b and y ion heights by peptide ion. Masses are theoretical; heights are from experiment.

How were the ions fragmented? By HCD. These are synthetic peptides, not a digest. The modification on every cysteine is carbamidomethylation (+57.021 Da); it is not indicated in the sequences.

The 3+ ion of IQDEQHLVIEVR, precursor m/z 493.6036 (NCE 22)
175.1190 : 0.009 (y1),
242.1499 : 0.167 (b2),
258.6606 : 0.003 (y4++),
274.1874 : 0.068 (y2),
308.1949 : 0.003 (y5++),
357.1768 : 0.018 (b3),
376.1721 : 0.049 (b6++),
403.2299 : 0.019 (y3),
432.7141 : 0.060 (b7++),
433.2664 : 0.019 (y7++),
482.2484 : 0.045 (b8++),
486.2195 : 0.008 (b4),
497.2956 : 0.031 (y8++),
516.3140 : 0.074 (y4),
538.7904 : 0.006 (b9++),
561.8170 : 0.040 (y9++),
603.3117 : 0.016 (b10++),
614.2780 : 0.004 (b5),
615.3824 : 0.096 (y5),
619.3304 : 1.000 (y10++),
683.3597 : 0.405 (y11++),
728.4665 : 0.036 (y6),
751.3369 : 0.021 (b6),
864.4210 : 0.004 (b7),
865.5254 : 0.011 (y7),
963.4894 : 0.006 (b8)

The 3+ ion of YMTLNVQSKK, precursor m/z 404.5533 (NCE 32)
147.1128 : 0.255 (y1),
275.2078 : 0.181 (y2),
295.1111 : 0.209 (b2),
295.1870 : 0.030 (y5++),
352.2085 : 0.073 (y6++),
362.2398 : 0.476 (y3),
396.1588 : 0.172 (b3),
408.7505 : 0.182 (y7++),
459.2744 : 0.199 (y8++),
490.2984 : 0.355 (y4),
509.2428 : 0.018 (b4),
524.7946 : 0.070 (y9++),
589.3668 : 0.358 (y5),
623.2858 : 0.026 (b5),
703.4097 : 1.000 (y6),
816.4938 : 0.302 (y7),
917.5414 : 0.173 (y8)

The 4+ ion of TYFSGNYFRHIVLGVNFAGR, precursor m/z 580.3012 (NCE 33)
175.1190 : 0.259 (y1),
225.6266 : 0.028 (y4++),
232.1404 : 0.276 (y2),
265.1183 : 0.565 (b2),
303.1775 : 0.663 (y3),
412.1867 : 0.028 (b3),
450.2459 : 0.588 (y4),
564.2889 : 1.000 (y5),
588.3215 : 0.038 (y15+++),
636.3394 : 0.054 (y17+++),
637.2911 : 0.480 (b10++),
663.3573 : 0.205 (y6),
685.3621 : 0.131 (y18+++),
693.8331 : 0.252 (b11++),
696.3548 : 0.252 (b18+++),
720.3787 : 0.957 (y7),
743.3673 : 0.219 (b12++),
824.9572 : 0.152 (y14++),
828.4201 : 0.121 (b14++),
833.4628 : 0.819 (y8),
881.9786 : 0.088 (y15++),
910.4894 : 0.367 (y16++),
932.5312 : 0.382 (y9),
954.0054 : 0.417 (y17++),
1136.5160 : 0.053 (b9),
1273.5748 : 0.103 (b10)

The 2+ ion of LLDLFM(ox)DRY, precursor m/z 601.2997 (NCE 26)
182.0812 : 0.013 (y1),
227.1754 : 0.311 (b2),
338.1823 : 0.025 (y2),
342.2024 : 0.318 (b3),
374.1602 : 0.023 (y5++),
430.7022 : 0.020 (y6++),
453.2092 : 0.044 (y3),
455.2864 : 0.049 (b4),
488.2157 : 0.037 (y7++),
510.7628 : 0.027 (b8++),
544.7577 : 0.074 (y8++),
600.2446 : 0.146 (y4),
602.3548 : 0.019 (b5),
747.3130 : 0.388 (y5),
749.3902 : 0.007 (b6),
860.3971 : 0.194 (y6),
864.4172 : 0.007 (b7),
975.4241 : 1.000 (y7),
1020.5182 : 0.009 (b8),
1088.5081 : 0.114 (y8)

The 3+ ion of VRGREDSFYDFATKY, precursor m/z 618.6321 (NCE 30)
182.0812 : 0.279 (y1),
299.6746 : 0.016 (b5++),
310.1761 : 0.195 (y2),
357.1881 : 0.250 (b6++),
400.7041 : 0.013 (b7++),
411.2238 : 0.049 (y3),
469.2994 : 0.013 (b4),
474.2383 : 0.016 (b8++),
482.2609 : 0.012 (y4),
555.7700 : 0.040 (b9++),
613.2834 : 1.000 (b10++),
629.3293 : 0.042 (y5),
686.8177 : 0.360 (b11++),
713.3689 : 0.039 (b6),
722.3362 : 0.660 (b12++),
744.3563 : 0.019 (y6),
772.8600 : 0.534 (b13++),
836.9075 : 0.140 (b14++),
1141.5200 : 0.024 (y9)

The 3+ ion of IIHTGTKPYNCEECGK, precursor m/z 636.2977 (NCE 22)
227.1754 : 0.103 (b2),
364.1649 : 0.031 (y3),
364.2343 : 0.282 (b3),
465.2820 : 0.112 (b4),
578.7235 : 0.124 (y9++),
693.2949 : 0.032 (y11++),
721.8056 : 0.399 (y12++),
751.4461 : 0.022 (b7),
772.3294 : 1.000 (y13++),
782.2808 : 0.020 (y6),
840.8589 : 0.697 (y14++),
880.8902 : 0.019 (b15++),
1156.4398 : 0.019 (y9)